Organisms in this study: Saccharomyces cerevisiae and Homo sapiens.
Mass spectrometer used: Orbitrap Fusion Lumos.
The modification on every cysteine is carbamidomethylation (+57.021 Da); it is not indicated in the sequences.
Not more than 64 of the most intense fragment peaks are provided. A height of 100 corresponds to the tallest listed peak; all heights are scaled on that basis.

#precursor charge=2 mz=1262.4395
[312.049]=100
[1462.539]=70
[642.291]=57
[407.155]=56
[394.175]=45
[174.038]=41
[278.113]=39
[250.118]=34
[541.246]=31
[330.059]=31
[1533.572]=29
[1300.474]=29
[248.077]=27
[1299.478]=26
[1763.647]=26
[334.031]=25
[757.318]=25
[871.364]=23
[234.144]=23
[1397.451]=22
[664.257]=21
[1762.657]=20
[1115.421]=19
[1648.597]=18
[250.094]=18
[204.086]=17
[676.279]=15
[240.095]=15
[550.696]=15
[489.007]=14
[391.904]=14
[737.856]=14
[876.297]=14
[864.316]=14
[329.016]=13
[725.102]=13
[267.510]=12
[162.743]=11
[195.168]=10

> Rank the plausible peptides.
NYEQENDAYS(ph)DDENDTFCSK (99%)

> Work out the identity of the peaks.
* 234.144 = y2 +SK
* 394.175 = y3 +C
* 541.246 = y4 +F
* 642.291 = y5 +T
* 757.318 = y6 +D
* 871.364 = y7 +N
* 1115.421 = y9 +DE
* 1397.451 = y11 +S(ph)D
* 278.113 = b2 +NY
* 407.155 = b3 +E
* 664.257 = b5 +QE
* 1299.478 = y11-H3PO4
* 1462.539 = y12-H3PO4
* 1533.572 = y13-H3PO4
* 1648.597 = y14-H3PO4
* 1762.657 = y15-H3PO4
* 876.297 = b7-NH3
* 250.118 = a2
* 1300.474 = y11-H3PO4 isotope
* 1763.647 = y15-H3PO4 isotope

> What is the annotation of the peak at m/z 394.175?
m/z 394.175: y3, the last 3 residues (CSK), charge 1+.

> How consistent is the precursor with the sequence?
The deviation from the calculated m/z of 1262.4419 is -1.9 ppm.

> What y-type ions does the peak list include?
y2, y3, y4, y5, y6, y7, y9 and y11.